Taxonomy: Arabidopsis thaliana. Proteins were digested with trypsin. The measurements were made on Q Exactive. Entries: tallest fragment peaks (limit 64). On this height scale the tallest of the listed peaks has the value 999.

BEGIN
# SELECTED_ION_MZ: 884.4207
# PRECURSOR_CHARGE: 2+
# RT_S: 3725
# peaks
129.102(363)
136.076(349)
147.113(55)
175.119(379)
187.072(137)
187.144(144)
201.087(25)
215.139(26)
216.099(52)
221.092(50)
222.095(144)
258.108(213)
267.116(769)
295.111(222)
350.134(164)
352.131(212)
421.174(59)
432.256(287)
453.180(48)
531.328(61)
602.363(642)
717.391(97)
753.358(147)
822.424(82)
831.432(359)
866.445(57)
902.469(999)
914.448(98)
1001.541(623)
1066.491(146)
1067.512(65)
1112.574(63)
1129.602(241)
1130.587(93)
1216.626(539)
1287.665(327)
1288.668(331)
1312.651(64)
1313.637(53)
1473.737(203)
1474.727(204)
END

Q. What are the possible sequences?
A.
1. MYGEASQVANDAVGSIR, confident

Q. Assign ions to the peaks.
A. 175.12: y1 +R, 432.26: y4 +GSI, 531.33: y5 +V, 602.36: y6 +A, 717.39: y7 +D, 831.43: y8 +N, 902.47: y9 +A, 1001.54: y10 +V, 1129.60: y11 +Q, 1216.63: y12 +S, 1287.67: y13 +A, 1473.74: y15 +GE, 295.11: b2 +MY, 352.13: b3 +G, 1112.57: y11-NH3, 267.12: a2, 187.07: int. GE, 201.09: int. EA, 216.10: int. SQ, 221.09: int. YG, 258.11: int. GEA, 350.13: int. YGE, 421.17: int. YGEA, 136.08: imm Y, 1288.67: y13 iso1

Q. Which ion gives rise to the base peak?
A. The peak at m/z 902.469 is y9: the last 9 residues (ANDAVGSIR), charge 1+.

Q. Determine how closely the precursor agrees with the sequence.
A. The calculated m/z is 884.4202, so the error is +0.6 ppm.